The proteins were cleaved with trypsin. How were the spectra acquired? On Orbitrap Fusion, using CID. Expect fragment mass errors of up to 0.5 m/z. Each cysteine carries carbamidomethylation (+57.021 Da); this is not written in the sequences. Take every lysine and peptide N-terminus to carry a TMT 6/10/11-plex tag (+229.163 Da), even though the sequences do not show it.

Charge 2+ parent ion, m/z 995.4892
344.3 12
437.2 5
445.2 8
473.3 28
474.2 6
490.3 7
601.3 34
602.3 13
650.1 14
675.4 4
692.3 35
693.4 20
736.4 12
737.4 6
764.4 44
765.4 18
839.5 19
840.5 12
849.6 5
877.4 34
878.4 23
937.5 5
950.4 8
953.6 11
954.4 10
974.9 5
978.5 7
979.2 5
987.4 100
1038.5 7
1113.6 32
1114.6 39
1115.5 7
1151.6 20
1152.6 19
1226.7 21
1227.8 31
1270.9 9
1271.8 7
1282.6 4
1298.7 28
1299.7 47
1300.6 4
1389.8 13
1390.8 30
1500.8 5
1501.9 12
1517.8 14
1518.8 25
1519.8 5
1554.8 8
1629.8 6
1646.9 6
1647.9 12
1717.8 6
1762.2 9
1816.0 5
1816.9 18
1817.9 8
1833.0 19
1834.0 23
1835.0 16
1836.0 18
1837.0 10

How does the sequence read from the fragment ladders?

The precursor is at m/z 995.4892, its charge is 2+, and its neutral mass is 1988.964 Da.

y ions: C-terminus first, starting mass water plus a proton (19.018):
y 437.2: +418.2 = residues not identified by this step
y 692.3: +255.1 = maybe R + V; order not shown
y 839.5: +147.2 = F
y 953.6: +114.1 = N
y 1113.6: +160.0 = C(+57.02)
y 1226.7: +113.1 = L/I
y 1389.8: +163.1 = Y
y 1517.8: +128.0 = Q
y 1646.9: +129.1 = E
Delta mass, final y ion to intact peptide (MH+): 343.1 = N with the terminal +229.16

The b series goes from the N-terminus, and its starting value is a proton (1.007):
b1 344.3: +343.3 = N with the terminal +229.16
b2 473.3: +129.0 = E
b3 601.3: +128.0 = Q
b4 764.4: +163.1 = Y
b5 877.4: +113.0 = L/I
b7 1151.6: +274.2 = maybe C(+57.02) + N, or H + H; order not shown
b8 1298.7: +147.1 = F
b 1816.0: +517.3 = maybe C(+57.02) + K(+229.16); order not shown
MH+ - H2O - last b ion: 156.0 = R

b 1816.0 plus y 437.2 differs from the neutral mass plus two protons by 262.2 = maybe D + F, or D + M(+15.99), or M + M, or V + Y; order not shown

Sequence with mass gaps: NEQYLCNF<gap 255.1><gap 262.2>R. I and L are not distinguished.

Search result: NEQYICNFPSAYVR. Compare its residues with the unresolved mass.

PSA accounts for the 255.1 gap (calc. 255.122).
YV accounts for the 262.2 gap (calc. 262.132).
Total: 1988.962 Da calculated, 1988.964 Da from the precursor.

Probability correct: 99%
Matched peaks: b1 at 344.3, y3 at 437.2, a2 at 445.2, b2 at 473.3, b2 13C at 474.2, y4-18 at 490.3, b3 at 601.3, b3 13C at 602.3, y6-17 at 675.4, y6 at 692.3, y6 13C at 693.4, a4 at 736.4, b4 at 764.4, b4 13C at 765.4, y7 at 839.5, y7 13C at 840.5, a5 at 849.6, b5 at 877.4, b5 13C at 878.4, y8 at 953.6, precursor-17(2+) at 987.4, y9 at 1113.6, b7 at 1151.6, y10 at 1226.7, b8 at 1298.7, y11 at 1389.8, y12-17 at 1500.8, y12 at 1517.8, y13-17 at 1629.8, y13 at 1646.9, b13 at 1816.0